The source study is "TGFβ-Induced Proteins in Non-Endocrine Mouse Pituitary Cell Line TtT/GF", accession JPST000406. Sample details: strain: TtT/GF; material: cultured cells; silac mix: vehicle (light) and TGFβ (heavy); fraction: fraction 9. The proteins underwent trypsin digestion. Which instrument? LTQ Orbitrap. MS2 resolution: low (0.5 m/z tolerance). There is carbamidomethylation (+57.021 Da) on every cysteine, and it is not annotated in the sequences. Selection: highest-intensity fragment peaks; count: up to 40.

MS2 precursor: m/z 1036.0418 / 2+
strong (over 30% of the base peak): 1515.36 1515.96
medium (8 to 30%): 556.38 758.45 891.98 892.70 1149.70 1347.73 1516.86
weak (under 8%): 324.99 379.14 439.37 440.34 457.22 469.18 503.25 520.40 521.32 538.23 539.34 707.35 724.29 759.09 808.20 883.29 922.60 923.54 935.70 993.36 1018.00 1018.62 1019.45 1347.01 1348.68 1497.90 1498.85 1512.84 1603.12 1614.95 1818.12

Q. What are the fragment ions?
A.
469.18 → y4
923.54 → y9
1149.70 → y11
1347.73 → y13
1515.96 → y15
758.45 → y15++
1614.95 → y16
808.20 → y16++
891.98 → y18++
935.70 → y19++
457.22 → b5
556.38 → b6
724.29 → b8
922.60 → b10
1497.90 → y15-H2O
883.29 → y18-H2O++
440.34 → b5-NH3
538.23 → b6-H2O
539.34 → b6-NH3
707.35 → b8-NH3
1348.68 → y13 iso1
1516.86 → y15 iso1

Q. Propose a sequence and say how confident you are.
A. NSSPAVPAPTPEGVQAVNTTK(+6)
ID confidence: 0.99
Lower-ranked matches: nothing close